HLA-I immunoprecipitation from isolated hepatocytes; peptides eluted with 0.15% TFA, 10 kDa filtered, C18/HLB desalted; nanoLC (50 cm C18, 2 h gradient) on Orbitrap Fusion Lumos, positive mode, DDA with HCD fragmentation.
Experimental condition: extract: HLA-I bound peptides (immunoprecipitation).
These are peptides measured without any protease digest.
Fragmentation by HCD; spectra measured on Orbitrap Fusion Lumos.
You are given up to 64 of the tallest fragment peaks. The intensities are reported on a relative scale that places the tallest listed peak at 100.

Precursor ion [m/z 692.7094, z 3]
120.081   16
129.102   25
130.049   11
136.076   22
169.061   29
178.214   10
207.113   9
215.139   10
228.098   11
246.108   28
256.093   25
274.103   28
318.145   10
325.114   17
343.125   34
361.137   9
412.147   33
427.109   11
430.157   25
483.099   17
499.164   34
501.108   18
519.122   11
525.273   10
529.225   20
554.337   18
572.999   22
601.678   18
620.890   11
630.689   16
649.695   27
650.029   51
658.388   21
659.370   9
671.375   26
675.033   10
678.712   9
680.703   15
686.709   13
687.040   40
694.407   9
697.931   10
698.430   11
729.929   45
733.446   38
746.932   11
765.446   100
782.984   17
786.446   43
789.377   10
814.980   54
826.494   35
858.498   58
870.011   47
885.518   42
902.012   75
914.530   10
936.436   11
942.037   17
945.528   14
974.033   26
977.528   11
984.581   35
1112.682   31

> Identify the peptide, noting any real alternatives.
(+42.01)-SGSSSVAAM(+15.99)KKVVQQLRLE
Est. probability: 99%

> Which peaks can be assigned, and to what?
y5 at 658.388 | y6 at 786.446 | y7 at 885.518 | y8 at 984.581 | y9 at 1112.682 | y10++ at 620.890 | y11++ at 694.407 | y12++ at 729.929 | y13++ at 765.446 | y14++ at 814.980 | y15++ at 858.498 | y16++ at 902.012 | y16+++ at 601.678 | y17++ at 945.528 | y17+++ at 630.689 | y18++ at 974.033 | y18+++ at 649.695 | b1 at 130.049 | b3 at 274.103 | b4 at 361.137 | y12-CH4SO++ at 697.931 | y13-CH4SO++ at 733.446 | y14-CH4SO++ at 782.984 | y15-CH4SO++ at 826.494 | y16-CH4SO++ at 870.011 | y18-CH4SO++ at 942.037 | b2-H2O at 169.061 | b3-H2O at 256.093 | b4-H2O at 343.125 | b5-H2O at 430.157 | b6-H2O at 529.225 | a3 at 246.108 | precursor-CH4SO+++ at 671.375 | precursor-H2O+++ at 686.709 | precursor-NH3+++ at 687.040 | y18+++ iso1 at 650.029 | y12-CH4SO++ iso1 at 698.430